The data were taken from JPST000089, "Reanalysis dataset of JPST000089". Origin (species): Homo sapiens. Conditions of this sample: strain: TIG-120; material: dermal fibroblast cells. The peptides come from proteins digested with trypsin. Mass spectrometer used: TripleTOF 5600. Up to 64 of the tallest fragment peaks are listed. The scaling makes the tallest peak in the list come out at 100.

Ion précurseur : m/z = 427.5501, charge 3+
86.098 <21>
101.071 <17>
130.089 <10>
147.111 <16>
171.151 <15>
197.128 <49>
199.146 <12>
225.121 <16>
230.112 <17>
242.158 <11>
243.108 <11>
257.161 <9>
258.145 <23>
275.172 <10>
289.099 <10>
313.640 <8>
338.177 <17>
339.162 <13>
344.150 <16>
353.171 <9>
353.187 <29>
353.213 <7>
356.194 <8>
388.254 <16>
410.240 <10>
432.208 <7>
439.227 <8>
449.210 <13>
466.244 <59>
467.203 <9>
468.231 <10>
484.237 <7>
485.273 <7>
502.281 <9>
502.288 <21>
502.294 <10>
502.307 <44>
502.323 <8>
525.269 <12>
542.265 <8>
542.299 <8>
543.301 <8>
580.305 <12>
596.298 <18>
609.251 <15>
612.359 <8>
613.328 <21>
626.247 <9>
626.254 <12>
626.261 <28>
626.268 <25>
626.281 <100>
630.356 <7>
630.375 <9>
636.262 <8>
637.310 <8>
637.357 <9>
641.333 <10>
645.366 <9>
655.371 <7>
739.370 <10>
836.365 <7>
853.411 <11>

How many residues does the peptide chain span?
Peptide length = 10 residues.

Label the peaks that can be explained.
466.244 (y3); 626.268 (y4); 86.098 (L/I immonium); 101.071 (Q immonium); 338.177 (y2); 609.251 (y4-NH3); 171.151 (a2); 449.210 (y3-NH3); 525.269 (b5-NH3); 199.146 (b2); 853.411 (y6); 739.370 (y5); 410.240 (b4-H2O); 637.357 (b6-H2O); 542.299 (b5); 313.640 (y4 2+); 356.194 (QNI internal); 655.371 (b6); 836.365 (y6-NH3)

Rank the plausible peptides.
VVTQNIC[+57.0215]QYR - very high

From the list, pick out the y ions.
y2, y3, y4, y5 and y6.

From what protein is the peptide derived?
Cell cycle and apoptosis regulator protein 2 (CCAR2, Q8N163), residues 748 to 757.

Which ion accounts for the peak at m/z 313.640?
m/z 313.640, ion y4 2+, the last 4 residues (CQYR), charge 2+.